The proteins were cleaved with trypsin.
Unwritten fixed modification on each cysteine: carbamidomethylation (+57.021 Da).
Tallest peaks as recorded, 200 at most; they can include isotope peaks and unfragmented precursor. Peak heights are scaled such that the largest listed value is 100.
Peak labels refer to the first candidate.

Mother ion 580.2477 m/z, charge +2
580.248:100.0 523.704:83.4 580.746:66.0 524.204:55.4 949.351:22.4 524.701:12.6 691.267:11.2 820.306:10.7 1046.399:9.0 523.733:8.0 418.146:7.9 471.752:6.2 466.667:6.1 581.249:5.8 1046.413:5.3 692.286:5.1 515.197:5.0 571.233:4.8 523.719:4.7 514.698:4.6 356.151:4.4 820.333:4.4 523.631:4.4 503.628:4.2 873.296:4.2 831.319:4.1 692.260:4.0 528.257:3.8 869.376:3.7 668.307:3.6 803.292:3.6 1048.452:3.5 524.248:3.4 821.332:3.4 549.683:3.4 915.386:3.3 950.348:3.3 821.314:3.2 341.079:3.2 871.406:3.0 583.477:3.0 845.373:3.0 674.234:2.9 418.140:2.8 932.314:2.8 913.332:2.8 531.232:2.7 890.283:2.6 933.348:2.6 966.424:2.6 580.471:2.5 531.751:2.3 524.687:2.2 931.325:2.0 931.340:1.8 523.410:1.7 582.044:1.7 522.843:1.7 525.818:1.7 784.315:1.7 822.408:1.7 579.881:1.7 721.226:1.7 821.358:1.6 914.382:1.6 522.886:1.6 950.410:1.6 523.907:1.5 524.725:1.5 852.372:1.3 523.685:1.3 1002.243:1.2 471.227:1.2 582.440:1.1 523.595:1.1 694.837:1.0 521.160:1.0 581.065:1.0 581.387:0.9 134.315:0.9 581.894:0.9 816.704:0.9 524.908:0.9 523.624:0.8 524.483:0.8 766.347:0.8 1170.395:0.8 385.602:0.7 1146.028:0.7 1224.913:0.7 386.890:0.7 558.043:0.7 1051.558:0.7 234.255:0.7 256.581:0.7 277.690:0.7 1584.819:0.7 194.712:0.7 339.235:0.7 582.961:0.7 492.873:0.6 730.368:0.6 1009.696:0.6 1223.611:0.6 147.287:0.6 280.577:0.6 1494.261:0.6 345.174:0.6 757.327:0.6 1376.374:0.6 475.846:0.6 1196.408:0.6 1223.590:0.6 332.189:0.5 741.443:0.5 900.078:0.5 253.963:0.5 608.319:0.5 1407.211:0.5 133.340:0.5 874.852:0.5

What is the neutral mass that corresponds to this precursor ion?
1158.481 Da, which is the difference m/z − 1.00728 multiplied by 2.

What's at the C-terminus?
R, that is, arginine.

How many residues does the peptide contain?
It contains 8 residues.

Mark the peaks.
418.146 y2, 466.667 y6-NH3(2+), 514.698 y7-H2O(2+), 515.197 y7-H2O(2+)+i, 523.704 y7(2+), 531.232 y3, 580.248 prec(2+), 580.746 prec(2+)+i, 581.249 prec(2+)+2i, 674.234 y4-NH3, 691.267 y4, 820.306 y5, 821.314 y5+i, 931.340 y6-H2O, 932.314 y6-NH3, 949.351 y6, 950.348 y6+i, 1046.399 y7

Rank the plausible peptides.
LPEECIY[Phospho]R
Estimated probability: 99%

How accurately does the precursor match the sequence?
Expected m/z 580.2463; deviation +2.4 ppm.